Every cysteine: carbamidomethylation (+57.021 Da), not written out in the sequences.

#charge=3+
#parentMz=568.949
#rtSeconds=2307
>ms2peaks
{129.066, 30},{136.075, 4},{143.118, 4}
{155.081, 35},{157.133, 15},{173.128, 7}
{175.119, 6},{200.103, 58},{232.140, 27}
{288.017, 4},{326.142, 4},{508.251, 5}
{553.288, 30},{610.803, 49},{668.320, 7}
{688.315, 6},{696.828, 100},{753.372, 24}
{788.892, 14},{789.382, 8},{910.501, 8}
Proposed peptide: GAALGN[+0.9840]DVNLRDFEGR
Confidence: 99%
Elemental formula: C71H113N23O26; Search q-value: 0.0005; From protein: Fumarylacetoacetate hydrolase family protein (xylX, A0A0H3C4T2); Location: 219-234; Organism: Caulobacter vibrioides; Stretches of unproven order: G1-A2, V8-D12, F13-E14
Fragment ions: {"y1+": 175.119, "y2+": 232.140, "y4+": 508.251, "y9++": 553.288, "y10++": 610.803, "y11++": 668.320, "y12++": 696.828, "y13++": 753.372, "y14++": 788.892, "b2+": 129.066, "b3+": 200.103, "y12-NH3++": 688.315}

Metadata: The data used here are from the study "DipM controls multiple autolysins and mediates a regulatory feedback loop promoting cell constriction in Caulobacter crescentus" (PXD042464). Organism(s): Caulobacter vibrioides. Conditions of this sample: strain: NA1000 derivative; material: cells; extract: anti-FLAG co-immunoprecipitation after formaldehyde crosslinking. The peptides come from proteins digested with trypsin. MS/MS on Q Exactive Plus, fragmentation by HCD.